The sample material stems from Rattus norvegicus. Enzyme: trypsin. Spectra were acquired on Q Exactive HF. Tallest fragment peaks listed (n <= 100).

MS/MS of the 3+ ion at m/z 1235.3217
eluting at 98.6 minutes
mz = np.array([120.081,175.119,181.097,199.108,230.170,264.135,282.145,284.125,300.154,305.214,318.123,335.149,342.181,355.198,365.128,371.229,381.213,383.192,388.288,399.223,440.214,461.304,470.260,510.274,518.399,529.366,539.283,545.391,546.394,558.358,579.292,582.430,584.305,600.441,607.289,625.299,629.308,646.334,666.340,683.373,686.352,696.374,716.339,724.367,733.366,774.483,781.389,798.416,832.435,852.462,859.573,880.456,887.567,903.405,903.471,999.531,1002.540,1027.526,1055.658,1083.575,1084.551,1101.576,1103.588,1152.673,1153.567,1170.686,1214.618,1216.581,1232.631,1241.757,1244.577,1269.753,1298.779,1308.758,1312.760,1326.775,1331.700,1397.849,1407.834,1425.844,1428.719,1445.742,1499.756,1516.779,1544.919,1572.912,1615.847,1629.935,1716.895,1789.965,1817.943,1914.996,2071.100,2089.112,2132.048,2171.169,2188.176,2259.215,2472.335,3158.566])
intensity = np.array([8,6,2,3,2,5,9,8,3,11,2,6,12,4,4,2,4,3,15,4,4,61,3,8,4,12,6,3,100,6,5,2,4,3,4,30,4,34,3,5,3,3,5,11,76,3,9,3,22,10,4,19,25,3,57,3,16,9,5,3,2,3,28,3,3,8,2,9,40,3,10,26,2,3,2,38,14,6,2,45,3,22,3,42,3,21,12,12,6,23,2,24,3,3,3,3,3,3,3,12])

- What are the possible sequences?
  LK[+304.2071]PPFPADVGVFGC[+57.0215]PTTVANVETVAVSPTIC[+57.0215]R
Match confidence: 0.99

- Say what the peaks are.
  546.394,b2+
733.366,y6+
903.471,y8+
1425.844,b11+
1516.779,y14+
1232.631,y11+
1326.775,b10+
646.334,y5+
625.299,internal-PPFPAD
1103.588,y10+
1269.753,b9+
887.567,b5+
1914.996,y18+
1789.965,b14+
832.435,y7+
1445.742,y13+
1572.912,b12+
1002.540,y9+
1331.700,y12+
3158.566,y30+
1629.935,b13+
529.366,b2-NH3+
342.181,internal-PPF
1615.847,y15+
305.214,cleaved tag
282.145,internal-PTT-H2O
1170.686,b8+
284.125,internal-PAD
120.081,imm F
510.274,internal-PPFPA
539.283,internal-PADVGV
335.149,y2+
1716.895,y16+
175.119,y1+
1397.849,a11+
1055.658,b7+
716.339,y6-NH3+
584.305,internal-PTTVAN
440.214,internal-PADVG
629.308,y5-NH3+
859.573,a5+
518.399,a2+
355.198,internal-AVSP
399.223,internal-PTTV
365.128,internal-FGC[+57.0215]
2188.176,b18+
2132.048,y20+
383.192,internal-PADV
2171.169,b18-NH3+
774.483,internal-K[+304.2071]PPF
1308.758,b10-H2O+
300.154,internal-PTT
1499.756,y14-NH3+
2089.112,b17+
2472.335,b21+
1428.719,y13-NH3+
2259.215,b19+
1241.757,a9+
1152.673,b8-H2O+
199.108,internal-PT
2071.100,b17-H2O+
1544.919,a12+
470.260,internal-PTTVA
1214.618,y11-H2O+
1298.779,a10+
181.097,internal-PT-H2O
371.229,internal-TVAV
318.123,y2-NH3+
1817.943,y17+
1407.834,b11-H2O+

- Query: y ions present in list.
  y1, y2, y5, y6, y7, y8, y9, y10, y11, y12, y13, y14, y15, y16, y17, y18, y20 and y30.

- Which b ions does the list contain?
  b2, b5, b7, b8, b9, b10, b11, b12, b13, b14, b17, b18, b19 and b21.

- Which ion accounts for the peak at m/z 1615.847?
  Ion y15+ is the peak at m/z 1615.847: the last 15 residues (VANVETVAVSPTICR), charge 1+.

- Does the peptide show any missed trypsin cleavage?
  There are none.